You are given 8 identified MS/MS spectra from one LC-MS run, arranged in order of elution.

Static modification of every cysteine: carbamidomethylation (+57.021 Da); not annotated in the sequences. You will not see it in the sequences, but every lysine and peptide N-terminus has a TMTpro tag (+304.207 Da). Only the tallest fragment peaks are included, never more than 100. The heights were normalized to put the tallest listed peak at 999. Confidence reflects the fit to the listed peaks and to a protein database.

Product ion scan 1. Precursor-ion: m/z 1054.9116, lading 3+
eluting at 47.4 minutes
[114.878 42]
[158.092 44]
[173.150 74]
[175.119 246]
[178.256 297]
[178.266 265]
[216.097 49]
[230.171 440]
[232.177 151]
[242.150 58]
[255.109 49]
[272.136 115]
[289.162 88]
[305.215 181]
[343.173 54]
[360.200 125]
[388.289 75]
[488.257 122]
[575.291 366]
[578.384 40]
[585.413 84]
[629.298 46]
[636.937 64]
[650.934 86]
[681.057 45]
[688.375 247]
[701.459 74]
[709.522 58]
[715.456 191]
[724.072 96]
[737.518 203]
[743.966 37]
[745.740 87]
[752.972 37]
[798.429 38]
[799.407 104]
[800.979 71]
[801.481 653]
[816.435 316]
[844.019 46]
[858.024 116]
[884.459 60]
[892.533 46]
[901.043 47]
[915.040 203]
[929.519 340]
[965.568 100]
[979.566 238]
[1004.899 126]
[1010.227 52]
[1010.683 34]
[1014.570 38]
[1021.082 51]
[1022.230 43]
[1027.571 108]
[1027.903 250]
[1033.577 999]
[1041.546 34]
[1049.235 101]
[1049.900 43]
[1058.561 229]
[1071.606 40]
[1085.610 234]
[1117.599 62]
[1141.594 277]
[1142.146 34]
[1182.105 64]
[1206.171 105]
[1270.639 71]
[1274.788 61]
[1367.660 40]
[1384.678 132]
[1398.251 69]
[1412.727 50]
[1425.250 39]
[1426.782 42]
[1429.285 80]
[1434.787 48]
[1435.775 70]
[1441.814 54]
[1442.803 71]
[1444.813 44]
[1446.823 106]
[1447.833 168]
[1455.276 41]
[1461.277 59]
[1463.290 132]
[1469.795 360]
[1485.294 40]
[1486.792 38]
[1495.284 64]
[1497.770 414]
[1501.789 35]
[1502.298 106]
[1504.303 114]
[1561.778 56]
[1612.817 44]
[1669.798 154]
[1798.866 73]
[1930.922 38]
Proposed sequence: KKMEGDLNEM[Oxidation]EIQLSQANR
ID confidence: 0.99
Calculated monoisotopic mass: 3161.6995 Da
Order not shown by the fragments: none
Fragment assignments: 158.092 = y1-NH3; 175.119 = y1; 272.136 = y2-NH3; 289.162 = y2; 305.215 = cleaved tag; 343.173 = y3-NH3; 360.200 = y3; 488.257 = y4; 575.291 = y5; 585.413 = b2++; 650.934 = b3++; 688.375 = y6; 709.522 = a1; 715.456 = b4++; 737.518 = b1; 743.966 = b5++; 798.429 = y7-H2O; 799.407 = y7-NH3; 801.481 = b6++; 816.435 = y7; 858.024 = b7++; 915.040 = b8++; 929.519 = y8; 979.566 = b9++; 1033.577 = parent-CH4SO+++; 1049.235 = parent-NH3+++; 1058.561 = y9; 1117.599 = b11++; 1141.594 = y10-CH4SO; 1270.639 = y11-CH4SO; 1384.678 = y12-CH4SO; 1497.770 = y13-CH4SO; 1561.778 = y13; 1798.866 = y16-CH4SO

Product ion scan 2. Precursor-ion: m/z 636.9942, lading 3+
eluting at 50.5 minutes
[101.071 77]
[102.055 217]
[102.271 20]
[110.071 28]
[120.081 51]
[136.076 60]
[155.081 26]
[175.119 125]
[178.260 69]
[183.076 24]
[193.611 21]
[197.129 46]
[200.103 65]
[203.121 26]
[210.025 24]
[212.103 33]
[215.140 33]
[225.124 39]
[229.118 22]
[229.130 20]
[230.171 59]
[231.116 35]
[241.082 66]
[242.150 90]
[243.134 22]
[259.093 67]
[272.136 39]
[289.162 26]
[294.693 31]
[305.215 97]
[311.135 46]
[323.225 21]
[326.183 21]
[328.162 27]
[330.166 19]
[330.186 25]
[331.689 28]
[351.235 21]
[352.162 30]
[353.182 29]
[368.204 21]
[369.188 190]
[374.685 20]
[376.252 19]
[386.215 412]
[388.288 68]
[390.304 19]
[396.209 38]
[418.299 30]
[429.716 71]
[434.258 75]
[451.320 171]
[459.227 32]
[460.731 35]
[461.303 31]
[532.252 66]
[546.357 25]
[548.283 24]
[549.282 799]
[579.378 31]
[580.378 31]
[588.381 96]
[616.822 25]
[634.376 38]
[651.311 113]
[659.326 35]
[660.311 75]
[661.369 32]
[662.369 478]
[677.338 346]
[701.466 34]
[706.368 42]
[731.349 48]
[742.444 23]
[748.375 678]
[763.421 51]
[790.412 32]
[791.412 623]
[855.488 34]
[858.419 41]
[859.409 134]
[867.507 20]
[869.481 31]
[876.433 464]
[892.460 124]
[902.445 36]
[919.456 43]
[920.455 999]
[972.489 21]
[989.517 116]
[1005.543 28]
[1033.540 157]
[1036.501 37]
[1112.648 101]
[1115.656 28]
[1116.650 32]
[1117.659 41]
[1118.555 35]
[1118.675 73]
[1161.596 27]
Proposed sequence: EDLEELQAQYPNR
ID confidence: 0.99
Calculated monoisotopic mass: 1907.9550 Da
Order not shown by the fragments: Q9-Y10
Fragment assignments: 101.071 = immonium Q; 102.055 = immonium E; 136.076 = immonium Y; 175.119 = y1; 193.611 = y3++; 200.103 = int. QA; 212.103 = int. PN; 215.140 = int. LE-CO; 225.124 = int. LE-H2O; 229.118 = int. DL; 241.082 = int. EE-H2O; 242.150 = int. LQ; 243.134 = int. LE; 259.093 = int. EE; 272.136 = y2-NH3; 289.162 = y2; 305.215 = cleaved tag; 328.162 = int. QAQ; 368.204 = y3-H2O; 369.188 = y3-NH3; 386.215 = y3; 434.258 = b1; 532.252 = y4-NH3; 549.282 = b2; 634.376 = a3; 660.311 = y5-NH3; 662.369 = b3; 677.338 = y5; 731.349 = y6-NH3; 748.375 = y6; 763.421 = a4; 791.412 = b4; 859.409 = y7-NH3; 876.433 = y7; 892.460 = a5; 902.445 = b5-H2O; 920.455 = b5; 972.489 = y8-NH3; 989.517 = y8; 1005.543 = a6; 1033.540 = b6; 1118.555 = y9; 1161.596 = b7

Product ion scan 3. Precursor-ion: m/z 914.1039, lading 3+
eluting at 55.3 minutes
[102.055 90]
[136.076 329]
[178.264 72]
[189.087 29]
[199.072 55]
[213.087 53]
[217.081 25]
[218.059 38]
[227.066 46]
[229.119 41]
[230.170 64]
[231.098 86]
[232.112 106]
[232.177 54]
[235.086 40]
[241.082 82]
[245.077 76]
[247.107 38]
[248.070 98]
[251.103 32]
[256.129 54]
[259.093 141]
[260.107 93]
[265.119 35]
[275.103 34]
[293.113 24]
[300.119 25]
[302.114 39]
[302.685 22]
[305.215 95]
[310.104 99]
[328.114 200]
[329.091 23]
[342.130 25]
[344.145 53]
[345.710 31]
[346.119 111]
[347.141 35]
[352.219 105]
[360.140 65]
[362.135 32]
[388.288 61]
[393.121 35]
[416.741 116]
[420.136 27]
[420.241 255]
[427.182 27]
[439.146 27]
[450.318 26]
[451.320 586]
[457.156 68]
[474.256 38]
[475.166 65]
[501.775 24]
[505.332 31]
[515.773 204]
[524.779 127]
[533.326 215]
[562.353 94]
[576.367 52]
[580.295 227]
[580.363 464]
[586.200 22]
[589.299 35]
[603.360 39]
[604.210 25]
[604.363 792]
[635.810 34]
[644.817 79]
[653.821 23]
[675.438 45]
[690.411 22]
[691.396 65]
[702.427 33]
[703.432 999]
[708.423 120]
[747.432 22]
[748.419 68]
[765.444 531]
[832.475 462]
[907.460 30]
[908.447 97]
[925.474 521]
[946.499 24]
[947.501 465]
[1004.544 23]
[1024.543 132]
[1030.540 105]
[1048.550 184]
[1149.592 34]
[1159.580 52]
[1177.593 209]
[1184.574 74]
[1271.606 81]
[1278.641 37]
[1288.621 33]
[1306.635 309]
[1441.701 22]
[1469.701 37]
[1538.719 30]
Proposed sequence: DLAVEDTEEYSCVCGQEK
ID confidence: 0.99
Calculated monoisotopic mass: 2739.2865 Da
Order not shown by the fragments: none
Fragment assignments: 102.055 = immonium E; 136.076 = immonium Y; 189.087 = int. DT-CO; 199.072 = int. DT-H2O; 213.087 = int. TE-H2O; 217.081 = int. DT; 218.059 = int. CG; 227.066 = int. ED-H2O; 229.119 = int. VE; 231.098 = int. TE; 232.112 = int. CV-CO; 241.082 = int. EE-H2O; 245.077 = int. ED; 248.070 = int. SC; 251.103 = int. YS; 259.093 = int. EE; 260.107 = int. CV; 265.119 = int. EY-CO; 275.103 = int. EY-H2O; 293.113 = int. EY; 305.215 = cleaved tag; 342.130 = int. TEE-H2O; 344.145 = int. VED; 345.710 = y3-H2O++; 346.119 = int. CGQ; 347.141 = int. SCV; 360.140 = int. TEE; 420.136 = int. CVC; 420.241 = b1; 451.320 = y1; 475.166 = int. EDTE; 505.332 = a2; 533.326 = b2; 562.353 = y2-H2O; 576.367 = a3; 580.363 = y2; 604.363 = b3; 675.438 = a4; 690.411 = y3-H2O; 691.396 = y3-NH3; 703.432 = b4; 708.423 = y3; 747.432 = y4-H2O; 748.419 = y4-NH3; 765.444 = y4; 832.475 = b5; 907.460 = y5-H2O; 908.447 = y5-NH3; 925.474 = y5; 947.501 = b6; 1024.543 = y6; 1030.540 = b7-H2O; 1048.550 = b7; 1149.592 = a8; 1159.580 = b8-H2O; 1177.593 = b8; 1184.574 = y7; 1271.606 = y8; 1278.641 = a9; 1288.621 = b9-H2O; 1306.635 = b9; 1441.701 = a10; 1469.701 = b10; 1538.719 = b11-H2O

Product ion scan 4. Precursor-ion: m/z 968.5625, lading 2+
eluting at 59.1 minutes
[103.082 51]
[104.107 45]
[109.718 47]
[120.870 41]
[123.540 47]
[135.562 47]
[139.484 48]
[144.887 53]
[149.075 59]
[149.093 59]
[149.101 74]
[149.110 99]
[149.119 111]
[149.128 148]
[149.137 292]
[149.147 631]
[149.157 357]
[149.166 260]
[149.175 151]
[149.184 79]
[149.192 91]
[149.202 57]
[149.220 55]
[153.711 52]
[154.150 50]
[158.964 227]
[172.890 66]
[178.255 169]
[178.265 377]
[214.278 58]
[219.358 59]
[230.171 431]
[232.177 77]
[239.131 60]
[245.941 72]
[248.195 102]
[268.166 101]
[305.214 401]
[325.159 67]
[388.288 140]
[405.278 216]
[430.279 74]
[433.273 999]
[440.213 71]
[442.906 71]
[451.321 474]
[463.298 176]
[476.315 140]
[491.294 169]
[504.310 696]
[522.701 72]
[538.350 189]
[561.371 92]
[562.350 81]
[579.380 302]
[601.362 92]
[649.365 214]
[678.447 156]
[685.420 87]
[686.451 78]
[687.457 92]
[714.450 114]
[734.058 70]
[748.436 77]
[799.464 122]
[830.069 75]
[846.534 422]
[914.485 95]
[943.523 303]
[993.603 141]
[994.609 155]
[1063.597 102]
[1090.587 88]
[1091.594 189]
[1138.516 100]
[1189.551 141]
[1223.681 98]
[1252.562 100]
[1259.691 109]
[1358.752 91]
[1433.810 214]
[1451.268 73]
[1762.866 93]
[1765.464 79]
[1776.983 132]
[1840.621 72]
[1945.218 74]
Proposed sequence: QAPIGGDFPAVQK
ID confidence: 0.99
Calculated monoisotopic mass: 1935.1075 Da
Order not shown by the fragments: G5-D7, P9-A10
Fragment assignments: 268.166 = int. PIG; 305.214 = cleaved tag; 405.278 = a1; 433.273 = b1; 440.213 = int. PIGGD; 451.321 = y1; 476.315 = a2; 504.310 = b2; 561.371 = y2-H2O; 562.350 = y2-NH3; 579.380 = y2; 601.362 = b3; 678.447 = y3; 686.451 = a4; 714.450 = b4; 846.534 = y5; 943.523 = b7; 993.603 = y6; 994.609 = y6 13C; 1090.587 = b8; 1091.594 = y7-NH3

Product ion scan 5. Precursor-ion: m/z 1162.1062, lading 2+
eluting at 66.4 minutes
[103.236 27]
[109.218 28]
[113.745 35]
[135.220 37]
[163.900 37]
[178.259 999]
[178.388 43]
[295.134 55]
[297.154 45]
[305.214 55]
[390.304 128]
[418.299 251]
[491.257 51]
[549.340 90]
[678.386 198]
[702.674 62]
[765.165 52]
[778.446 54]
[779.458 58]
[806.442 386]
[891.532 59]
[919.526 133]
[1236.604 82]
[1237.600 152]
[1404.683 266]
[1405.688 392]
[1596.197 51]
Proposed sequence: IMEQIPAPAQNTFSASSAR
ID confidence: 0.90
Calculated monoisotopic mass: 2322.1963 Da
Order not shown by the fragments: P6-A7, P8-S14, A15-R19
Fragment assignments: 297.154 = int. PAQ; 305.214 = cleaved tag; 390.304 = a1; 418.299 = b1; 491.257 = y5; 549.340 = b2; 678.386 = b3; 778.446 = a4; 806.442 = b4; 891.532 = a5; 919.526 = b5; 1236.604 = y12; 1404.683 = y14; 1405.688 = y14 13C

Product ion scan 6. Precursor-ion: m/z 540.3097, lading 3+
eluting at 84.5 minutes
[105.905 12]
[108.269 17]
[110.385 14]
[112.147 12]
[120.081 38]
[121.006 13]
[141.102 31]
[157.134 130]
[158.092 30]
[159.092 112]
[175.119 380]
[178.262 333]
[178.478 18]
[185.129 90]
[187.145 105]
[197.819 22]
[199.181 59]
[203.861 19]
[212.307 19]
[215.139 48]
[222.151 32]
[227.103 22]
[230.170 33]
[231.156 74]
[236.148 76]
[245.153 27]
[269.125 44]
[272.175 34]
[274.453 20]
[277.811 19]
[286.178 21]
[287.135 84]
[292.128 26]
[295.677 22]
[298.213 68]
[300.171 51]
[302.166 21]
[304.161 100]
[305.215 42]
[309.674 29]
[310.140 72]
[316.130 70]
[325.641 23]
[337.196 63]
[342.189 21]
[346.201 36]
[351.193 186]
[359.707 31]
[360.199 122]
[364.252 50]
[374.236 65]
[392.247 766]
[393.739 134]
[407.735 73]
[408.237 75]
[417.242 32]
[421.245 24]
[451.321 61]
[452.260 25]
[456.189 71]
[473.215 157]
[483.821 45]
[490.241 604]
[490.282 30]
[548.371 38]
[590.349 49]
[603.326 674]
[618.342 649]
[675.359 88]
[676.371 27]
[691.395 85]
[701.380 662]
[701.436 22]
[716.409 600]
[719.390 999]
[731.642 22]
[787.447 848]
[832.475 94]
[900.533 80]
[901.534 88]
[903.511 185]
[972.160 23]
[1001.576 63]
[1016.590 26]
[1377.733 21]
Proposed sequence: SPETIALIWER
ID confidence: 0.99
Calculated monoisotopic mass: 1617.9051 Da
Order not shown by the fragments: P2-E3
Fragment assignments: 157.134 = int. IA-CO; 158.092 = y1-NH3; 159.092 = immonium W; 175.119 = y1; 185.129 = int. IA; 187.145 = int. TI-CO; 215.139 = int. TI; 227.103 = int. PE; 272.175 = int. IW-CO; 286.178 = int. TIA; 287.135 = y2-NH3; 298.213 = int. IAL; 300.171 = int. IW; 302.166 = y4++; 304.161 = y2; 305.215 = cleaved tag; 316.130 = int. WE; 364.252 = a1; 392.247 = b1; 473.215 = y3-NH3; 490.241 = y3; 590.349 = a3; 603.326 = y4; 618.342 = b3; 691.395 = a4; 701.380 = b4-H2O; 716.409 = y5; 719.390 = b4; 787.447 = y6; 832.475 = b5; 900.533 = y7; 901.534 = y7 13C; 903.511 = b6; 1001.576 = y8; 1016.590 = b7

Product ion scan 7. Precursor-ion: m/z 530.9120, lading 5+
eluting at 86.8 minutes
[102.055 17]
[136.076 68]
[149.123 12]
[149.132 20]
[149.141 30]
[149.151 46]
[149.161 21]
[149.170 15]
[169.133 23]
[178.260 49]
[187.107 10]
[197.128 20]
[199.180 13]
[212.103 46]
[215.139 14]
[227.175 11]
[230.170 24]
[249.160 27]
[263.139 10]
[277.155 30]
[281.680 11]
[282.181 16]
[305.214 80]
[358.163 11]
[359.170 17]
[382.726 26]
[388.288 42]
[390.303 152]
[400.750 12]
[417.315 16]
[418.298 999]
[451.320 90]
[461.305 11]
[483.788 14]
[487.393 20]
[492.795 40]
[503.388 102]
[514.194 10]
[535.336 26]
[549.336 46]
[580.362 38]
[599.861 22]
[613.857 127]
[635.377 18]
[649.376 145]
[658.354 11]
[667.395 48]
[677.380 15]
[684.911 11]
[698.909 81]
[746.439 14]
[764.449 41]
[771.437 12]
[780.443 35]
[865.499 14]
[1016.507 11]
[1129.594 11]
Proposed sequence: REPLPSLEAVYLITPSEK
ID confidence: 0.99
Calculated monoisotopic mass: 2649.5238 Da
Order not shown by the fragments: R1-L4, P5-S6
Fragment assignments: 102.055 = immonium E; 136.076 = immonium Y; 281.680 = y2-H2O++; 305.214 = cleaved tag; 382.726 = y4++; 400.750 = b4++; 451.320 = y1; 483.788 = b6-H2O++; 492.795 = b6++; 549.336 = b7++; 580.362 = y2; 613.857 = b8++; 649.376 = b9++; 667.395 = y3; 698.909 = b10++; 746.439 = y4-H2O; 764.449 = y4; 771.437 = b11-H2O++; 780.443 = b11++; 865.499 = y5

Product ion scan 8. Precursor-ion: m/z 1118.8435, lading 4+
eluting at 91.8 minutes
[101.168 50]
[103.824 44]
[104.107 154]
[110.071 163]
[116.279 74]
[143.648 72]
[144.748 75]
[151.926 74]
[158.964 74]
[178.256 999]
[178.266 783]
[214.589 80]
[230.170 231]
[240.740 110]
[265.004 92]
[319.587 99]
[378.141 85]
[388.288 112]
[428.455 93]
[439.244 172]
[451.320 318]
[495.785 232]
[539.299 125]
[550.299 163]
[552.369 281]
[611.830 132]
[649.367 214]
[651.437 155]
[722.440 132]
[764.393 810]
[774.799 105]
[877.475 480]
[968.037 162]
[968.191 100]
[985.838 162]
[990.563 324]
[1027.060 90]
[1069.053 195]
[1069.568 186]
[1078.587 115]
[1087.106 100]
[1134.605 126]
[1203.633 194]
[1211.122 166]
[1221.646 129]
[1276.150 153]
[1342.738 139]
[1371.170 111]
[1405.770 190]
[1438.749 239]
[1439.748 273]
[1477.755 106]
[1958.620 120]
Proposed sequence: GMGVDIISGSLALGPIHEFHSDEFSETEKEVTK
ID confidence: 0.90
Calculated monoisotopic mass: 4471.3403 Da
Order not shown by the fragments: G1-G3, S8-G9, L11-A12, G14-E18, F19-H20, S21-D22, E23-E30
Fragment assignments: 110.071 = immonium H; 451.320 = y1; 550.299 = b3; 552.369 = y2; 649.367 = b4; 651.437 = y3; 764.393 = b5; 877.475 = b6; 968.037 = y11++; 990.563 = b7; 1069.053 = y13++; 1134.605 = b9; 1203.633 = b10-H2O; 1211.122 = y15++; 1221.646 = b10; 1405.770 = b12; 1477.755 = y20++

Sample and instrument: Material from Mus musculus was analysed. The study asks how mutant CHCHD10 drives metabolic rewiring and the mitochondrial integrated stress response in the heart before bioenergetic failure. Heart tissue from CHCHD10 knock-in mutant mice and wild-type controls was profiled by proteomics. Conditions of this sample: material: heart. Protein digestion was performed with trypsin. Instrument = Orbitrap Fusion Lumos; fragmentation = HCD.